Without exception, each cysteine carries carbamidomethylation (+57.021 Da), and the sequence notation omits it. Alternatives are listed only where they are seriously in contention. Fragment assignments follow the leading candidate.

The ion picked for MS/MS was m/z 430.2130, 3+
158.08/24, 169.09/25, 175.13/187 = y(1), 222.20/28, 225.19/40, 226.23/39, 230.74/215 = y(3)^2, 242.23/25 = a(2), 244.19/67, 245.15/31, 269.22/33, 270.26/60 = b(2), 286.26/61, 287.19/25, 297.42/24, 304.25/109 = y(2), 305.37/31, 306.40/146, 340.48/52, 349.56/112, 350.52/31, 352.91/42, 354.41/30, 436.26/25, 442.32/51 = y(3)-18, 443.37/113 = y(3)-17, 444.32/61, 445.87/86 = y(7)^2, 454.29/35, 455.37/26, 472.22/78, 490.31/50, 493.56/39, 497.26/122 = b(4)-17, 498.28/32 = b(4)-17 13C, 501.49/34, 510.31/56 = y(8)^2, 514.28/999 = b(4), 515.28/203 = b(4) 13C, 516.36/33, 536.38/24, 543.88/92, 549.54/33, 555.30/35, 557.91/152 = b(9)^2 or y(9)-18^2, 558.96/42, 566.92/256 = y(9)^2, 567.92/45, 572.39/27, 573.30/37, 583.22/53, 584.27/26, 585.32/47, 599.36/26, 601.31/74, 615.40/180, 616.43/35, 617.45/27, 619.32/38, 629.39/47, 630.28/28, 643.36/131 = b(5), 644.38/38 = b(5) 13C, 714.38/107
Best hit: RIEDEGERER
Reliability: 0.99
Molecular formula: C50H85N19O21
Theoretical neutral mass: 1287.6167 Da
Mass error: +0.3 ppm
Cleavages seen: 8 of 9
Protein: Ribonuclease G (B9G79_00465, A0A1Z3N3T9)

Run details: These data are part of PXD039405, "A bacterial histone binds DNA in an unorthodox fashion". Sample conditions: organism: Bdellovibrio bacteriovorus; material: cells; extract: sucrose gradient top fraction (soluble cytosolic proteins); method: LTQ Orbitrap Velos, CID, 120 min stepped gradient. The digesting enzyme was trypsin. Fragmentation | CID. Fragment tolerance: 0.5 m/z.